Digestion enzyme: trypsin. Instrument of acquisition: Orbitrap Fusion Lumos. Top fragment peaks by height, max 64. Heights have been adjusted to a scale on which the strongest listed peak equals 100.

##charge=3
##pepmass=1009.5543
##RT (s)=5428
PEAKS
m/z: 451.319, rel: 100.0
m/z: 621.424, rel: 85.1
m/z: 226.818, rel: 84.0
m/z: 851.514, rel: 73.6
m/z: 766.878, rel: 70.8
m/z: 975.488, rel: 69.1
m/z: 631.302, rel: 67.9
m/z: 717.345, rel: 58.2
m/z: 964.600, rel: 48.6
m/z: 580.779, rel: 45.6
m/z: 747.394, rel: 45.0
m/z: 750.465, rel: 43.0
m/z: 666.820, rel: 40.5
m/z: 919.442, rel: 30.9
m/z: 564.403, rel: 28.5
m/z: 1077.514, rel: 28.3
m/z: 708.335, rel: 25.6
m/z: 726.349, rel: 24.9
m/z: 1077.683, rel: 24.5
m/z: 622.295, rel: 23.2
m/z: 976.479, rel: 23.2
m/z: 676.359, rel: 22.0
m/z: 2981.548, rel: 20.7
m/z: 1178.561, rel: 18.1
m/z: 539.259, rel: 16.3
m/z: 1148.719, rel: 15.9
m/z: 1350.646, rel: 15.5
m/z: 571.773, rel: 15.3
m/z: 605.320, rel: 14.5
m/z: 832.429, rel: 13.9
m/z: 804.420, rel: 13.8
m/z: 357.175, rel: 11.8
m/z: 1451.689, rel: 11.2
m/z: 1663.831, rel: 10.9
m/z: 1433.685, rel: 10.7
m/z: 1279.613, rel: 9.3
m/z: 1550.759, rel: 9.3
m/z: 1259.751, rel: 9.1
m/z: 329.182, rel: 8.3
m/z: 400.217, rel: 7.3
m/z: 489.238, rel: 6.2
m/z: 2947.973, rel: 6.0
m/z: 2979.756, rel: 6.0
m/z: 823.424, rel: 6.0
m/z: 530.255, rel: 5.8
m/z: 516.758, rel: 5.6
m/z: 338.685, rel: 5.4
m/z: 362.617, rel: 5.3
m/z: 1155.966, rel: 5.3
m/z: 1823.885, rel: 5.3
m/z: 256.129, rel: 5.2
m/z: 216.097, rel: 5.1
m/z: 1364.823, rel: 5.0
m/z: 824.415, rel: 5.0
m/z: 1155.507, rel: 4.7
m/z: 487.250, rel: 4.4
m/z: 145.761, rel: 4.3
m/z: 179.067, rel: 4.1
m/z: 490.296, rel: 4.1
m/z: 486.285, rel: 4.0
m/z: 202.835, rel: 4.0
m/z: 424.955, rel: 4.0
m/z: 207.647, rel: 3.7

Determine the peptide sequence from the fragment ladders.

The precursor at m/z 1009.5543 with charge 3+ has a neutral mass of 3025.641 Da.

In the y series, reading runs from the C-terminus and begins at water plus a proton (19.018):
y1 451.319: +432.301 = K(+304.21)
y2 564.403: +113.084 = L/I
y3 621.424: +57.021 = G
y4 750.465: +129.041 = E
y5 851.514: +101.049 = T
y6 964.600: +113.086 = L/I
y7 1077.683: +113.083 = L/I
Intact peptide (MH+) less the final y ion: 1948.97 = a gap, left open

b-ion series, N-terminus onward, starting at 1.007 (a proton):
b2 490.296: +489.289 = a gap that may be A + N, or G + Q, after taking off the terminal +304.21 (this step gives no order)
b3 605.320: +115.024 = D
b4 676.359: +71.039 = A
b5 747.394: +71.035 = A
b6 804.420: +57.026 = G
b7 919.442: +115.022 = D
b9 1077.514: +158.072 = a gap that may be A + S, or G + T (this step gives no order)
b10 1178.561: +101.047 = T
b11 1279.613: +101.052 = T
b12 1350.646: +71.033 = A
b13 1451.689: +101.043 = T
b14 1550.759: +99.070 = V
b15 1663.831: +113.072 = L/I

Between the cleavages of b 1663.831 and y 1077.683, by the precursor mass: 286.14 = a gap, left open

Partial sequence: <489.289>DAAGD<158.072>TTATVL<286.14>LLTEGLK[TMTpro]. Mass does not tell L from I, so L stands for either.

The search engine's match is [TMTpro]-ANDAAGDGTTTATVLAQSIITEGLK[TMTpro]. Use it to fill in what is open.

Gap 489.289 -> [TMTpro]-AN (489.287)
Gap 158.072 -> GT (158.069)
Gap 286.14 -> AQS (286.128)
Calculated mass 3025.643 Da; observed 3025.641 Da.

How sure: 99%
Ions assigned:
216.097  int QS
329.182  int QSI
400.217  int LAQS
451.319  y1+
490.296  b2+
564.403  y2+
605.320  b3+
621.424  y3+
676.359  b4+
747.394  b5+
750.465  y4+
804.420  b6+
851.514  y5+
919.442  b7+
964.600  y6+
1077.514  b9+
1077.683  y7+
1178.561  b10+
1279.613  b11+
1350.646  b12+
1433.685  b13-H2O+
1451.689  b13+
1550.759  b14+
1663.831  b15+